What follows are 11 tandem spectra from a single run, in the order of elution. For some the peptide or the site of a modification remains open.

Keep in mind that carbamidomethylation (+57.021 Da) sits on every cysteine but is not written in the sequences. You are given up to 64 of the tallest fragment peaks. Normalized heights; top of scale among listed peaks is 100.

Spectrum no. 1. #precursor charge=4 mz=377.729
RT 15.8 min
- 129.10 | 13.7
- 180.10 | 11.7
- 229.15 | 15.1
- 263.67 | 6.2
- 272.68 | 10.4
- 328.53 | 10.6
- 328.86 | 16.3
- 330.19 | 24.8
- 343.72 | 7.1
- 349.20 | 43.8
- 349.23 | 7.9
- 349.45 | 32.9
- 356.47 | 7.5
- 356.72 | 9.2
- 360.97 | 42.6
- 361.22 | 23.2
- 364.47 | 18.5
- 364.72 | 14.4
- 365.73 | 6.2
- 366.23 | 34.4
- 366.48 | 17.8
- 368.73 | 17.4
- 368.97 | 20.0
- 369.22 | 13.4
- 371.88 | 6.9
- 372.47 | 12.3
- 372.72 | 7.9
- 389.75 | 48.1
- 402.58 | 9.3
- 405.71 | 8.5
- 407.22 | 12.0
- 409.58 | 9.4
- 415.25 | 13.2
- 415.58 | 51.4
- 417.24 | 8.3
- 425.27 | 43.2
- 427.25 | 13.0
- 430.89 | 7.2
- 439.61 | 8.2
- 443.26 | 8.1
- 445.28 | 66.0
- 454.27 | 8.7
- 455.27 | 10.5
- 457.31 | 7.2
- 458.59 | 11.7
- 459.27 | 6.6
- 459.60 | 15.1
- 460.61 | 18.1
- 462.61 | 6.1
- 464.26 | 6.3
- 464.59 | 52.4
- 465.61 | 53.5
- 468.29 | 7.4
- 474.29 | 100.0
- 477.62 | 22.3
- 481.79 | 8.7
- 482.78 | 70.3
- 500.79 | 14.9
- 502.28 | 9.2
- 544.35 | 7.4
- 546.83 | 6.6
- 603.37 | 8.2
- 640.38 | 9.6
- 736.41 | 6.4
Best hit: SSKLKDAPRPAKPL 99%
Organism: Chlamydomonas reinhardtii | Precursor neutral mass: 1506.887 Da | Order taken from the database: P8-R9, P10-K12
Fragment matches: 474.29 (y13 3+); 482.78 (y9 2+); 445.28 (y12 3+); 389.75 (y7 2+); 425.27 (y8 2+); 330.19 (b6 2+); 459.60 (b13 3+); 229.15 (y2); 427.25 (b12 3+); 328.53 (b9 3+); 272.68 (b5 2+); 640.38 (b12 2+); 402.58 (y11 3+); 603.37 (y11 2+); 544.35 (b5); 457.31 (int. SKLK); 546.83 (y10 2+); 263.67 (b5-H2O 2+)

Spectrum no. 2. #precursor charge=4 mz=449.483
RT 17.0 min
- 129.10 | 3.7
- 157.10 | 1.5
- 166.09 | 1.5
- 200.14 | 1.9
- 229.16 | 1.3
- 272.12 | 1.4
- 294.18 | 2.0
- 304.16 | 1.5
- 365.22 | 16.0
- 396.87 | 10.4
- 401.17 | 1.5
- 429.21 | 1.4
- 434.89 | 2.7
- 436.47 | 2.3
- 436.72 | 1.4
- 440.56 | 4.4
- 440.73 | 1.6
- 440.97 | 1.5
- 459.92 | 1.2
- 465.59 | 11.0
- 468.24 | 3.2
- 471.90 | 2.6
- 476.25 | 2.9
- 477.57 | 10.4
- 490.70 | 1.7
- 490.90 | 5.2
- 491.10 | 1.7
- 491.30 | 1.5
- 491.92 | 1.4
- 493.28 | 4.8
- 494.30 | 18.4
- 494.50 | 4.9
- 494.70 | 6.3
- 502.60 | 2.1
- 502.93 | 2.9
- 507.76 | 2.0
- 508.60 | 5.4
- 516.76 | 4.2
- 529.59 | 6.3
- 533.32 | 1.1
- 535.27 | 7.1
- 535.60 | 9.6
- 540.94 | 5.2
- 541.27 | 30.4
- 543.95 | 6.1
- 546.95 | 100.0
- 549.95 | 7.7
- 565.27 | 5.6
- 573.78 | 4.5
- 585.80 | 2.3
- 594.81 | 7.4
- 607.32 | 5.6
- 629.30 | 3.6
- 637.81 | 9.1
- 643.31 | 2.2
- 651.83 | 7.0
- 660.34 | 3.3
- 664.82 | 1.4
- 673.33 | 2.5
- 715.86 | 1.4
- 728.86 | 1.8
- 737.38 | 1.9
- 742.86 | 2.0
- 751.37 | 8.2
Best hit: GVDEKKRYPDNQAKF 99%
Organism: Chlamydomonas reinhardtii | Precursor neutral mass: 1793.903 Da | Order taken from the database: G1-V2, K5-D10
Fragment matches: 546.95 (y13 3+); 365.22 (y3); 465.59 (y11 3+); 396.87 (b10 3+); 477.57 (b12 3+); 751.37 (b13 2+); 594.81 (b10 2+); 651.83 (b11 2+); 543.95 (b14 3+); 607.32 (y5); 508.60 (y12 3+); 493.28 (y4); 129.10 (a2); 476.25 (y4-NH3); 434.89 (b11 3+); 585.80 (b10-H2O 2+); 643.31 (b11-NH3 2+); 294.18 (y2); 742.86 (b13-NH3 2+); 200.14 (int. AK); 166.09 (y1); 157.10 (b2); 401.17 (b4); 304.16 (y5 2+); 272.12 (b3); 715.86 (b12 2+)

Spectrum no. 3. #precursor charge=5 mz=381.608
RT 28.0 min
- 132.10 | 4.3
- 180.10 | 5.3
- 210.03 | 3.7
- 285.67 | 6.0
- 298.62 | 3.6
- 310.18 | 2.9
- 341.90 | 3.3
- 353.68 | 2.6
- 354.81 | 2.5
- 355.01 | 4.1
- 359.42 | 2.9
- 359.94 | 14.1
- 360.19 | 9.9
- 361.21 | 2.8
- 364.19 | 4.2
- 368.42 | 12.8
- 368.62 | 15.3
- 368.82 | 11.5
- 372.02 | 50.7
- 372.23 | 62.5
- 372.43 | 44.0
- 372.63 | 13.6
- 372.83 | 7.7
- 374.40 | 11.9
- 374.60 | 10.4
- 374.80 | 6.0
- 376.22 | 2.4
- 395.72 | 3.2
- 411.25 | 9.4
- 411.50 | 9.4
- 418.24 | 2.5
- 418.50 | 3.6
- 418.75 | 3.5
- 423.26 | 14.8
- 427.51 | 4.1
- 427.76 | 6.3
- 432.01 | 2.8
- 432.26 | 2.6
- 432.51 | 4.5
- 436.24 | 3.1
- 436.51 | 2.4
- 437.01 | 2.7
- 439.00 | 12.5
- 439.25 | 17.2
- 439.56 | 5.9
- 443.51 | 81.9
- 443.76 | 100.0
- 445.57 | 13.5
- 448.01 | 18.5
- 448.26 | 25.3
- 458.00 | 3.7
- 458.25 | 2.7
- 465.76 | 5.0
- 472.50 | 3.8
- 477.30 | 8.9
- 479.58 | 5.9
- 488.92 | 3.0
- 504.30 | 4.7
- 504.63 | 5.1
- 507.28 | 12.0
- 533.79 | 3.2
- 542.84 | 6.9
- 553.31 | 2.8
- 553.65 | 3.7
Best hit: GSNAKTRHTLPNGFLKY 90%
Organism: Chlamydomonas reinhardtii | Precursor neutral mass: 1903.004 Da | Order taken from the database: G1-L10, P11-G13, K16-Y17
Fragment matches: 423.26 (y3); 445.57 (b13 3+); 285.67 (y4 2+); 533.79 (b10 2+); 310.18 (y2)

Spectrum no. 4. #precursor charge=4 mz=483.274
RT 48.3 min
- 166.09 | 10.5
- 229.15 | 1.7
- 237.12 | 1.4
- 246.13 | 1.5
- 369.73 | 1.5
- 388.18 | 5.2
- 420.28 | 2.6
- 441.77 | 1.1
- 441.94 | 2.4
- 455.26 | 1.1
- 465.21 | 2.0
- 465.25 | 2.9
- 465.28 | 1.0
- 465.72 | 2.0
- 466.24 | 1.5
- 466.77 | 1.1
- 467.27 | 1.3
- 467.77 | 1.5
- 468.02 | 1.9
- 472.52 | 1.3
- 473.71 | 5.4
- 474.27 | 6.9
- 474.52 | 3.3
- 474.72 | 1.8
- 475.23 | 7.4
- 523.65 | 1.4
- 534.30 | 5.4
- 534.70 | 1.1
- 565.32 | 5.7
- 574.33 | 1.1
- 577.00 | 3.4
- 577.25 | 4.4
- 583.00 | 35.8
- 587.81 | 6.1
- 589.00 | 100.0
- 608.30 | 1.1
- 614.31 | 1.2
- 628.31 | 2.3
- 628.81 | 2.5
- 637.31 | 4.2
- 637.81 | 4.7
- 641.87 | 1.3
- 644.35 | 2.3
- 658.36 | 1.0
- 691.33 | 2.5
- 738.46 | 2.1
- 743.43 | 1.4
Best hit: KVLGTGSLSKSLNVHATAF 60%; else none of these 40%
Precursor neutral mass: 1929.067 Da
Fragment matches: 589.00 (b18 3+); 166.09 (y1); 587.81 (y11 2+); 565.32 (b17 3+); 644.35 (y12 2+); 369.73 (b8-H2O 2+); 237.12 (y2)

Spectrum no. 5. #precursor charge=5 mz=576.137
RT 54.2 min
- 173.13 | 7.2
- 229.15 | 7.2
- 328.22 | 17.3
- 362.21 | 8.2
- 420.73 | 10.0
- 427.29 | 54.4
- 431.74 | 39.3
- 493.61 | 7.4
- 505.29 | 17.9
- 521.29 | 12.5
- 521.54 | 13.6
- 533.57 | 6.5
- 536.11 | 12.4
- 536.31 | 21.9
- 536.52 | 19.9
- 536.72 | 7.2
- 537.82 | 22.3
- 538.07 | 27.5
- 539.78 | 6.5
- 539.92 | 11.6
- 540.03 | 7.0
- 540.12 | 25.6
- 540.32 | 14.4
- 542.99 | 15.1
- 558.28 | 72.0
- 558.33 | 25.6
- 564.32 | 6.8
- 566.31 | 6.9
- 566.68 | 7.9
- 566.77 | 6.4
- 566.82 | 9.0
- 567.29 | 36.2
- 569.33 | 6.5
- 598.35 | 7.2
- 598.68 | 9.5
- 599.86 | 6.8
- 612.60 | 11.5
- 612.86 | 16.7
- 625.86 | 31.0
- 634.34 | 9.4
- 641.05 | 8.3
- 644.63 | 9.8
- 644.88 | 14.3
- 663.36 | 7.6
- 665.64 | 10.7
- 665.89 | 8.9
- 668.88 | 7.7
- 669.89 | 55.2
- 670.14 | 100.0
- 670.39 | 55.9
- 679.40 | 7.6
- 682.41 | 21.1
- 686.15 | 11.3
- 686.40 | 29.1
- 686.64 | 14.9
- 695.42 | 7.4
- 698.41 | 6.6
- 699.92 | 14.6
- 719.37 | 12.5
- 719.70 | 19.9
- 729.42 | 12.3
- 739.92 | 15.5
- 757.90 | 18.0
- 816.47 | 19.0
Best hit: SITKAIDNIKVSKDLVTNLQKTRKY 90%
Organism: Chlamydomonas reinhardtii | Precursor neutral mass: 2875.649 Da | Order taken from the database: S1-I2, T3-K4, A5-D7, N8-I9, V11-S12, V16-Q20, K21-Y25
Fragment matches: 625.86 (y10 2+); 536.31 (y13 3+); 682.41 (y11 2+); 816.47 (y21 3+); 505.29 (b14 3+); 739.92 (y12 2+); 542.99 (b15 3+); 699.92 (b13 2+); 536.11 (y23 5+); 729.42 (b7); 598.68 (y15 3+ M+1); 641.05 (y16 3+); 493.61 (y12 3+); 695.42 (y5); 598.35 (y15 3+); 173.13 (a2)

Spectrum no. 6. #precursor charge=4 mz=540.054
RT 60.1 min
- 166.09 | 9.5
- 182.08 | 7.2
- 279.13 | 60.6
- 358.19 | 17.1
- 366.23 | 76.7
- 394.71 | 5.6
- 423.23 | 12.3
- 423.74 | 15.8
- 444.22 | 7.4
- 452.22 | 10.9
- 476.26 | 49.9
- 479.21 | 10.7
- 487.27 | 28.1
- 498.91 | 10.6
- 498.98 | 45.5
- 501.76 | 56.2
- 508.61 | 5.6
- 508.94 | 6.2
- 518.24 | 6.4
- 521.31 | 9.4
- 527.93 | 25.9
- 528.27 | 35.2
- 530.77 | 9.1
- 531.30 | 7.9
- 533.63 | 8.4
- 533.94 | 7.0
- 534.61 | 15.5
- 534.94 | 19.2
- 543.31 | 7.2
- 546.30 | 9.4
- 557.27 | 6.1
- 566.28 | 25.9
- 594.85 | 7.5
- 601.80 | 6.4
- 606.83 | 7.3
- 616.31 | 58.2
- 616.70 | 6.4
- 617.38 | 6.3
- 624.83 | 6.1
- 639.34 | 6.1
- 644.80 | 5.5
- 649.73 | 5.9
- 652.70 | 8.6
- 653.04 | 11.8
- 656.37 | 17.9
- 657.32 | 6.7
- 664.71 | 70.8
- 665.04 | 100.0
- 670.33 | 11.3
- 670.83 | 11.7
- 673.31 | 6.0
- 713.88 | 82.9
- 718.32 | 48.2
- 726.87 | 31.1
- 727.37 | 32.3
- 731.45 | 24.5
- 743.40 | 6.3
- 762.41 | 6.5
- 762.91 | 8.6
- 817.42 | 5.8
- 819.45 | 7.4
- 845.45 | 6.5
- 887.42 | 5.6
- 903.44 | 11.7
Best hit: NLVLKKDGGEASVDPLKAGVF 90%
Organism: Chlamydomonas reinhardtii | Precursor neutral mass: 2156.187 Da | Order taken from the database: N1-S12, K17-V20
Fragment matches: 665.04 (b20 3+ M+1); 713.88 (b14 2+); 366.23 (y7 2+); 664.71 (b20 3+); 476.26 (b14 3+); 731.45 (y7); 656.37 (b13 2+); 423.74 (y8 2+); 166.09 (y1); 521.31 (y5); 546.30 (b16 3+); 762.91 (b15 2+ M+1); 606.83 (b12 2+); 762.41 (b15 2+); 508.94 (b15 3+ M+1); 508.61 (b15 3+)

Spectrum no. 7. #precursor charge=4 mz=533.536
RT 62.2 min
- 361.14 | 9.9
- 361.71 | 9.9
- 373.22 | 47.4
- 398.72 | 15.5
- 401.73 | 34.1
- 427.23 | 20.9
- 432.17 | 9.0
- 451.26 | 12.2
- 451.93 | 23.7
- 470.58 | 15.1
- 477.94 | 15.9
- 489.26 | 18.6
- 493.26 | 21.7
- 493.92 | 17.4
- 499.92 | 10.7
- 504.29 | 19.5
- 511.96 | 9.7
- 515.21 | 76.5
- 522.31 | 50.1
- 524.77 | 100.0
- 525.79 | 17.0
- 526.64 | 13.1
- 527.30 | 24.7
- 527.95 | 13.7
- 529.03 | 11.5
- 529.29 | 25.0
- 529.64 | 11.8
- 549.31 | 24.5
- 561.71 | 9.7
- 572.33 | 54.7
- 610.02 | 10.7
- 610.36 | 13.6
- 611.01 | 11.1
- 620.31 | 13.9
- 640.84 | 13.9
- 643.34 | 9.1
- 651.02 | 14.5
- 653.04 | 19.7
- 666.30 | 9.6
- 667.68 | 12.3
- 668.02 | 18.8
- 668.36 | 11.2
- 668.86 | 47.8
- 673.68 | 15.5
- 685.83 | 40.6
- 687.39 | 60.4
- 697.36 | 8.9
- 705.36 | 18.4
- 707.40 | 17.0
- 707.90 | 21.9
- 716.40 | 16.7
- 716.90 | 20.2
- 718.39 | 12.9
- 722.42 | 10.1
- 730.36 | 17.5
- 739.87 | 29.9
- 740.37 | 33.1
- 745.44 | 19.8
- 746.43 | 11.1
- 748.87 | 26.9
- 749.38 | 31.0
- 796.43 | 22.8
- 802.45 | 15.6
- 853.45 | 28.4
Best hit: IGGRDTPEGRAAVESLARLY 90%
Organism: Chlamydomonas reinhardtii | Precursor neutral mass: 2130.115 Da | Order taken from the database: I1-P7, E8-V13, R18-Y20
Fragment matches: 522.31 (y4); 740.37 (b15-NH3 2+); 749.38 (b15 2+ M+1); 739.87 (b15-H2O 2+); 748.87 (b15 2+); 529.29 (precursor-NH3 4+); 705.36 (b14 2+); 470.58 (b14 3+); 640.84 (b13 2+); 451.26 (y3); 529.03 (precursor-H2O 4+); 722.42 (y6); 361.71 (y6 2+); 697.36 (b7)

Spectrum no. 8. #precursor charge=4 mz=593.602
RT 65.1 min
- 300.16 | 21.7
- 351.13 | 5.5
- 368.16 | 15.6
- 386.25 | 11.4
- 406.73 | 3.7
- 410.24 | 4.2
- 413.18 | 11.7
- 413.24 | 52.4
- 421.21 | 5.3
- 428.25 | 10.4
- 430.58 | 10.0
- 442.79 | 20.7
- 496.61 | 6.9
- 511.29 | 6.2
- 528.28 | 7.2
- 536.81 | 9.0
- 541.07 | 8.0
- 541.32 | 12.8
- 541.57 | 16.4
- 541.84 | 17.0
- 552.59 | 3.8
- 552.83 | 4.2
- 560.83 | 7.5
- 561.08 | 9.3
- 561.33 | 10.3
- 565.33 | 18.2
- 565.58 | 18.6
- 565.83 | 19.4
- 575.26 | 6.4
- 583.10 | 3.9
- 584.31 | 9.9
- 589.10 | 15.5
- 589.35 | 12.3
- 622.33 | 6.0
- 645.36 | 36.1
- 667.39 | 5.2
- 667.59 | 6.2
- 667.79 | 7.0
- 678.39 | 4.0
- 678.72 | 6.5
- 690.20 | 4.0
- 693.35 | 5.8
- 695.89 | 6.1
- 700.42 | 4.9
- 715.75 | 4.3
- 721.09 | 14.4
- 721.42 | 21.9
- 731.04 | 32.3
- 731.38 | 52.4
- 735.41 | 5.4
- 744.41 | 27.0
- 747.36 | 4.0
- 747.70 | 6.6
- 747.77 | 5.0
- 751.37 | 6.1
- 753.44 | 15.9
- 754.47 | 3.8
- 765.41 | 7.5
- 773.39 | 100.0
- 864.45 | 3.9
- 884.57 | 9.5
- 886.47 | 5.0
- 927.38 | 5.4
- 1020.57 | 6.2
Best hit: LPKLRYLPTPVTKIEQTARF 99%
Precursor neutral mass: 2370.379 Da | Order taken from the database: L4-Y6, P10-K13, Q16-F20
Fragment matches: 645.36 (y11 2+); 744.41 (y13 2+); 721.42 (y18 3+ M+1); 442.79 (b7 2+); 565.83 (y19 4+ M+2); 565.58 (y19 4+ M+1); 565.33 (y19 4+); 541.84 (b9 2+); 541.57 (y18 4+ M+2); 753.44 (y19 3+); 589.10 (precursor-H2O 4+); 721.09 (y18 3+); 541.32 (y18 4+ M+1); 589.35 (precursor-NH3 4+); 386.25 (b6 2+); 430.58 (y11 3+); 884.57 (b7); 541.07 (y18 4+); 496.61 (y13 3+); 678.72 (y17 3+ M+1); 695.89 (y12 2+); 751.37 (y6); 622.33 (y5); 735.41 (y13-H2O 2+); 678.39 (y17 3+); 864.45 (y7); 754.47 (b13 2+)

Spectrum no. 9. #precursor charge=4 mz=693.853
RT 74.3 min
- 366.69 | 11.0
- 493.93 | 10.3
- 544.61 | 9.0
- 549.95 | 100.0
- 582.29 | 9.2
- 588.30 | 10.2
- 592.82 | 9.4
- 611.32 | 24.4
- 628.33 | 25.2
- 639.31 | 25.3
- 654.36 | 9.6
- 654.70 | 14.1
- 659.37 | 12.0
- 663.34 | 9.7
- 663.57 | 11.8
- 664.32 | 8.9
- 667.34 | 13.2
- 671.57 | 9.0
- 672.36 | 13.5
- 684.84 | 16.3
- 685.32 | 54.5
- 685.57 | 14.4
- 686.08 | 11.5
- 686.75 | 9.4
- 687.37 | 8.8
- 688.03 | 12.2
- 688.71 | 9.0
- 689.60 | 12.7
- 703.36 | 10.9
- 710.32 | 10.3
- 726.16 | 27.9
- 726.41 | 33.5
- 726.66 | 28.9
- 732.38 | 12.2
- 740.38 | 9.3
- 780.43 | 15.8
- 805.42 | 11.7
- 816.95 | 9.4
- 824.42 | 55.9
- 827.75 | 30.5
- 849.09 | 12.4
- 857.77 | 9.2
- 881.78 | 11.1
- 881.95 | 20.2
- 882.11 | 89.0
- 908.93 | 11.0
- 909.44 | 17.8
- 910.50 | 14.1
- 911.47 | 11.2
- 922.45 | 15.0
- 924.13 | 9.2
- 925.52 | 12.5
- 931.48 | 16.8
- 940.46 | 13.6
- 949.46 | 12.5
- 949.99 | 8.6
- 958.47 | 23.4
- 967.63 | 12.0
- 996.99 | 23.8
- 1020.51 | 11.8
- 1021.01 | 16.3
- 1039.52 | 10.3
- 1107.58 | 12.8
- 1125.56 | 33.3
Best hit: KYFEVIMVDPAHNAIRNDARINW 90%
Organism: Chlamydomonas reinhardtii | Precursor neutral mass: 2771.383 Da | Order taken from the database: F3-V5, P10-A11, H12-D18, A19-W23
Fragment matches: 549.95 (y14 3+); 882.11 (y22 3+); 824.42 (y14 2+); 1125.56 (b9); 827.75 (y21 3+); 996.99 (y17 2+); 881.95 (y15 2+); 931.48 (y16 2+); 780.43 (b6); 922.45 (y16-H2O 2+); 667.34 (b5); 689.60 (precursor-NH3 4+); 659.37 (y5); 911.47 (b7); 493.93 (y12 3+); 588.30 (y15 3+); 663.34 (y11-NH3 2+); 740.38 (y12 2+)

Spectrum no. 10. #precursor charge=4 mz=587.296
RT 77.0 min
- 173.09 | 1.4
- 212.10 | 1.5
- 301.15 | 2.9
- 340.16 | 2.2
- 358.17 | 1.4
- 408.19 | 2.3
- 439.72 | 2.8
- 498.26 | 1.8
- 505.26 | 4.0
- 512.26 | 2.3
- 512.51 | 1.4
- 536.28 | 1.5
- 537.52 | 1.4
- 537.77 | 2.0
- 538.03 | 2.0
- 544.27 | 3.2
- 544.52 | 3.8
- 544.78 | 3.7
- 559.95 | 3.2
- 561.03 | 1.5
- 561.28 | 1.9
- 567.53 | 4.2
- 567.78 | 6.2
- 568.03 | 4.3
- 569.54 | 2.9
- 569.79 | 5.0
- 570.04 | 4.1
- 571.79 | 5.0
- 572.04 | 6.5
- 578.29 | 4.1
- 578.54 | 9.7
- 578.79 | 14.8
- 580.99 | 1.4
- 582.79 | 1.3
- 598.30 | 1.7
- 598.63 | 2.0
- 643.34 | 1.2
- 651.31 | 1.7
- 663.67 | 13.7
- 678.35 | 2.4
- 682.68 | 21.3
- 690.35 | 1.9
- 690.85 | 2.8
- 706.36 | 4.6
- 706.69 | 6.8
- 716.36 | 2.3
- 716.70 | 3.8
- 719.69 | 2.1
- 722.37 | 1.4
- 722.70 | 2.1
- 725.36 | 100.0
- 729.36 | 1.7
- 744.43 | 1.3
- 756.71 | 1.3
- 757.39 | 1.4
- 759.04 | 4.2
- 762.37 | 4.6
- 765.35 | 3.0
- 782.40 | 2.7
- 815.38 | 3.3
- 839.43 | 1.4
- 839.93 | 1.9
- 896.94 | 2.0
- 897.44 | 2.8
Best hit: ATGAGPVDNLAAHLKDPWHVNY 99%
Organism: Chlamydomonas reinhardtii | Precursor neutral mass: 2345.155 Da | Order taken from the database: P6-V7, L10-A11, A12-D16, P17-N21
Fragment matches: 725.36 (y20 3+); 682.68 (y18 3+); 663.67 (y17 3+); 706.69 (y19 3+ M+1); 569.79 (y21 4+ M+1); 706.36 (y19 3+); 759.04 (y21 3+); 570.04 (y21 4+ M+2); 544.52 (y20 4+ M+1); 544.78 (y20 4+ M+2); 815.38 (y6); 559.95 (y14 3+); 544.27 (y20 4+); 765.35 (b9-H2O); 569.54 (y21 4+); 301.15 (b4); 897.44 (y15 2+ M+1); 690.85 (y11 2+ M+1); 782.40 (y13 2+); 408.19 (y6 2+); 340.16 (b5-H2O); 722.70 (b21 3+ M+1); 598.63 (y15 3+ M+1); 896.94 (y15 2+); 839.93 (y14 2+ M+1); 690.35 (y11 2+); 651.31 (b8-H2O); 598.30 (y15 3+); 536.28 (b7-H2O); 212.10 (b3-H2O); 358.17 (b5); 722.37 (b21 3+); 757.39 (b16-H2O 2+); 839.43 (y14 2+); 173.09 (b2); 582.79 (precursor-H2O 4+)

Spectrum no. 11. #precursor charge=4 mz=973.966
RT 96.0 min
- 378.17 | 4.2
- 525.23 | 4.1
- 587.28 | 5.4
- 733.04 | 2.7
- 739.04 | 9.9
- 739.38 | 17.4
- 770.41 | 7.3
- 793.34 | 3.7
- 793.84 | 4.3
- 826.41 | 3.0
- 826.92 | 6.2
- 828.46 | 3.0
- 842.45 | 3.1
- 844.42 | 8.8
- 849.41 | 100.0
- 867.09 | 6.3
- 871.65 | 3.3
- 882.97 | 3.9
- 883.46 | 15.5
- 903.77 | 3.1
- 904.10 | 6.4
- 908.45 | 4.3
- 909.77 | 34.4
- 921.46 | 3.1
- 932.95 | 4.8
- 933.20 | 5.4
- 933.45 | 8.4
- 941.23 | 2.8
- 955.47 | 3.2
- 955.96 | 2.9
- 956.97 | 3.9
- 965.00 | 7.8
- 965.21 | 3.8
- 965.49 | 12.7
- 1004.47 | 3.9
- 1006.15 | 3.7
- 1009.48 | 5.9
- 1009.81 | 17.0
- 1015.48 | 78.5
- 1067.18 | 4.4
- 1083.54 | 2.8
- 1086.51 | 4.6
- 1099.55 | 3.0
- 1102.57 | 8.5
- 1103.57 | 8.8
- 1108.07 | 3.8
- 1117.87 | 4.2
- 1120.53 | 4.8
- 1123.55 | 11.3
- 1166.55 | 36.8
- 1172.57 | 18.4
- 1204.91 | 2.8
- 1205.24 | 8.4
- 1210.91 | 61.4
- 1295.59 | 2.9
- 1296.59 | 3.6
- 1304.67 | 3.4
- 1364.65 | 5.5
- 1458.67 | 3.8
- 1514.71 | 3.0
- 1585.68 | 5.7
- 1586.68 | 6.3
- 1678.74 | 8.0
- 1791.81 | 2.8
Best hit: QDFVKPGSANQDPIFTNNKLPDGNEPGYPGGIFDPF 90%
Precursor neutral mass: 3891.835 Da | Order taken from the database: Q1-Q11, D12-K19, P21-N24, P26-Y28, P29-I32, P35-F36
Fragment matches: 849.41 (y8); 1015.48 (b28 3+); 1210.91 (b34 3+); 1166.55 (y11); 909.77 (b25 3+); 1172.57 (b11); 739.38 (b20 3+ M+1); 1123.55 (b32 3+); 739.04 (b20 3+); 1678.74 (y16); 587.28 (int. PGGIFD); 378.17 (y3); 525.23 (y4); 1108.07 (b20 2+); 1296.59 (y12 M+1); 1099.55 (b20-NH3 2+); 1295.59 (y12); 1791.81 (y17)

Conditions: The sample was prepared from Chlamydomonas reinhardtii. Digestion enzyme: chymotrypsin. Measured on Orbitrap Fusion Lumos (CID).